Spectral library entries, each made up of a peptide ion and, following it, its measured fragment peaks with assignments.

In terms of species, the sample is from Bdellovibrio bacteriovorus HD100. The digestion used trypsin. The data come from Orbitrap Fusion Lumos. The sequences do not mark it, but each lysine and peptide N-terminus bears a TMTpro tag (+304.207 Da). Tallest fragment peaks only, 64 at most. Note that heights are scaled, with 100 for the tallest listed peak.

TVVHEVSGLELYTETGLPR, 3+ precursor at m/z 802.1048
110.071 44 H immonium
226.822 87
243.420 4
254.443 5
255.145 12 y2-NH3
267.110 5 int. HE
272.171 12 y2
305.214 5 cleaved tag
371.232 78 b4(2+)
406.261 10 b1
422.256 13
435.752 100 b5(2+)
451.317 8
462.284 7
471.288 7
485.287 29 b6(2+)
505.330 32 b2
528.803 10 b7(2+)
543.321 12 y5
548.305 22 b8-H2O(2+)
548.809 26 b8-H2O(2+) isotope
557.315 21 b8(2+)
600.861 6
604.398 78 b3
613.855 8 b9(2+)
636.346 15
678.378 15 b10(2+)
678.876 27
680.324 7
723.440 6 b4-H2O
735.418 9
738.399 5
741.455 12 b4
745.492 7
773.412 14 y7
790.735 6
793.409 6
796.765 6
848.423 11
919.466 17
936.479 19 y8
1049.555 21 y9
1050.558 24 y9 isotope
1160.590 9 y10-H2O
1178.602 12 y10
1179.607 19
1348.713 14 y12
1350.724 13
1410.207 5
1435.742 13 y13
1436.740 30
1444.685 13
1448.699 13
1449.722 6
1450.707 15
1535.806 17
1664.869 6
2124.325 5
2362.057 5
Certainty: very high, 99%